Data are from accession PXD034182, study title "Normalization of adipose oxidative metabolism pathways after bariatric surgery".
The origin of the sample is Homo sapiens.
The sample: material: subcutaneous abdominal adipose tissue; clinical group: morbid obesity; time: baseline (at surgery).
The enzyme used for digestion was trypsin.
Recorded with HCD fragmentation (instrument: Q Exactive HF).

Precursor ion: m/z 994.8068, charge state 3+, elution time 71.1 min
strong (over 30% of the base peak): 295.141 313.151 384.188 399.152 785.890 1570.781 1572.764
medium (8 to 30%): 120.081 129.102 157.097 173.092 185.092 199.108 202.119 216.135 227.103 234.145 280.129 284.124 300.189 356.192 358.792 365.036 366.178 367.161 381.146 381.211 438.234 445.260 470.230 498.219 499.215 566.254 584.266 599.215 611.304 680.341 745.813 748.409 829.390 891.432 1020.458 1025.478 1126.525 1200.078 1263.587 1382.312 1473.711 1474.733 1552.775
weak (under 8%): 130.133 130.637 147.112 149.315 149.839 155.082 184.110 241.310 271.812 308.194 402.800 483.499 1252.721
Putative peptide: EAPSQAPEGDVISMPPLHTSEEELGFSK (confidence 0.90)
Molecular formula: C129H200N32O47S
Explained intensity: 66%
Bond coverage: 10 of 27
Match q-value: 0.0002
Protein match: CMRF35-like molecule 9 (CD300LG, Q6UXG3)
Precursor neutral mass: 2981.399 Da
Identified fragments:
ion	m/z
imm. F	120.081
y1-H2O+	129.102
y1+	147.112
a2+	173.092
y2-H2O+	216.135
y2+	234.145
b3-H2O+	280.129
internal-PEG	284.124
internal-PSQ-H2O	295.141
internal-VIS	300.189
internal-PPL	308.194
internal-PSQ	313.151
b4-H2O+	367.161
y3+	381.211
internal-APSQ	384.188
internal-PEGD	399.152
y4+	438.234
internal-PEGDV	498.219
b6-H2O+	566.254
b6+	584.266
internal-PEGDVI	611.304
y14++	785.890
y9+	1025.478
y10+	1126.525
y22++	1200.078
y11+	1263.587
y13+	1473.711
y14-H2O+	1552.775
y14+	1570.781